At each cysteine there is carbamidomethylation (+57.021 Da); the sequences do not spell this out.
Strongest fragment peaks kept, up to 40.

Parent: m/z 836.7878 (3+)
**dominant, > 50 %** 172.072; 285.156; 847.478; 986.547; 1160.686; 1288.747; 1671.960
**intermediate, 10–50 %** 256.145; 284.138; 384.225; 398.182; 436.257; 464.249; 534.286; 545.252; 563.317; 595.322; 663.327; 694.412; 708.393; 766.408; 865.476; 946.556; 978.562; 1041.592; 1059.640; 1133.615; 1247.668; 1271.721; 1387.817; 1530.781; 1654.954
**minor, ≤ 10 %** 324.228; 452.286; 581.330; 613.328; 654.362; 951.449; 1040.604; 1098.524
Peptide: EPVGVVGQVIPWNFPLLMQAWK
Confidence: 0.90
Alternative assignments: none close
PTMs: none
Elemental formula: C121H182N28O28S
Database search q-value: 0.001
Protein match: Aldehyde dehydrogenase domain-containing protein (NEMVEDRAFT_v1g179476, A7RLS5)
Observed mass: 2507.342 Da
Peptide ends: one end was not made by the enzyme
Fragment matches: 285.16 [int VGQ], 324.23 [int PLL], 384.23 [int VVGQ], 398.18 [int PWN], 452.29 [int PVGVV], 464.25 [b5-H2O+], 545.25 [int PWNF], 563.32 [b6-H2O+], 581.33 [b6+], 654.36 [int PLLMQA], 663.33 [y5+], 766.41 [b8+], 865.48 [b9+], 978.56 [b10+], 986.55 [y8+], 1133.62 [y9+], 1247.67 [y10+], 1530.78 [y12+]

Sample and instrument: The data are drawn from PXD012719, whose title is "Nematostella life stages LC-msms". Source species: Nematostella vectensis. For digestion, trypsin was used. These spectra were measured on Q Exactive. Where isotope peaks gave a fragment's charge, it was converted to its singly charged m/z.